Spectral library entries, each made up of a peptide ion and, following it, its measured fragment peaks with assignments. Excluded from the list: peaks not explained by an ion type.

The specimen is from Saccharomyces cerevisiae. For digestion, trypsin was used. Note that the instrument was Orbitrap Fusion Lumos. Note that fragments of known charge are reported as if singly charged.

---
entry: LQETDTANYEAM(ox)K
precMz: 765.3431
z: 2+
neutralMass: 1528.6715
ions:
  225.122: 509  # b2-NH3
  230.114: 106  # int QE-CO
  240.098: 111  # int QE-H2O
  242.149: 999  # b2
  258.107: 179  # int QE
  294.146: 282  # y2
  301.187: 139  # y3-CH4SO
  365.183: 266  # y3
  371.191: 266  # b3
  494.227: 172  # y4
  593.290: 220  # y5-CH4SO
  657.290: 292  # y5
  699.797: 151  # y12-H2O^2+
  707.331: 155  # y6-CH4SO
  771.331: 177  # y6
  778.370: 153  # y7-CH4SO
  842.367: 235  # y7
  879.412: 346  # y8-CH4SO
  943.412: 444  # y8
  994.441: 305  # y9-CH4SO
  1058.438: 262  # y9
  1095.485: 390  # y10-CH4SO
  1159.482: 646  # y10
  1224.530: 733  # y11-CH4SO
  1270.517: 180  # y11-H2O
  1288.525: 761  # y11
  1399.545: 112  # y12-NH3
Confidence in the match: 0.99